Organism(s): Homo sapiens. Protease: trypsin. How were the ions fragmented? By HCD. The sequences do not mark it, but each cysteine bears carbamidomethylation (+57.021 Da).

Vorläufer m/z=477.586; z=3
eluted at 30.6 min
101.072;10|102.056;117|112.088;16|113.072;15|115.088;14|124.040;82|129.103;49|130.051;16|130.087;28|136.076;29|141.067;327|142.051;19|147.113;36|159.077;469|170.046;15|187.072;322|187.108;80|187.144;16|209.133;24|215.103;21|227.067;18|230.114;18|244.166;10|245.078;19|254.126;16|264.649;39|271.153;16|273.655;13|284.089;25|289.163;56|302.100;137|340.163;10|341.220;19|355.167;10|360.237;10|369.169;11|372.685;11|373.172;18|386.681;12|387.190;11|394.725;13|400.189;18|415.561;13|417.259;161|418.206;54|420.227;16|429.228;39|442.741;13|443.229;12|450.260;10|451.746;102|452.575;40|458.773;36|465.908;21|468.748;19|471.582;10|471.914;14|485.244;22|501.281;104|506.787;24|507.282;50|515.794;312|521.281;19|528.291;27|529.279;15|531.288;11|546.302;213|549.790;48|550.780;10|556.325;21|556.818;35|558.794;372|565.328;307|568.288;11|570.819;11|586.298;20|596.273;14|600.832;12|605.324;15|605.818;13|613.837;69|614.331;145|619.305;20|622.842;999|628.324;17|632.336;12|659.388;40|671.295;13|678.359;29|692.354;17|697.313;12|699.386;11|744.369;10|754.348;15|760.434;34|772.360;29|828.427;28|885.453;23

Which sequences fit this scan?
GEDVNRTLEGGRK 0.99

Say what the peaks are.
y11^2 (622.842), a2 (159.077), b2 (187.072), y9^2 (515.794), y10^2 (565.328), y5 (546.302), y4 (417.259), y11-NH3^2 (614.331), b3 (302.100), imm. E (102.056), internal DV-CO (187.108), y11-H2O^2 (613.837), y9-NH3^2 (507.282), y1-H2O (129.103), y6 (659.388), y5-H2O^2 (264.649), y1 (147.113), y8^2 (458.773), y10-NH3^2 (556.818), y7 (760.434), y12-H2O^2 (678.359), b7 (772.360), y1-NH3 (130.087), y5-H2O (528.291), b3-H2O (284.089), y4^2 (209.133), y9-H2O^2 (506.787), b8 (885.453), y10-H2O^2 (556.325), internal DV (215.103), internal ED (245.078), internal ED-H2O (227.067), internal NR (271.153), imm. R-NH3 (112.088), b7-H2O (754.348), y5-NH3 (529.279), precursor-NH3^3 (471.914), y5^2 (273.655), y11^3 (415.561), b8^2 (443.229), b7^2 (386.681), precursor-H2O^3 (471.582), a7 (744.369), y8-NH3^2 (450.260), y3 (360.237)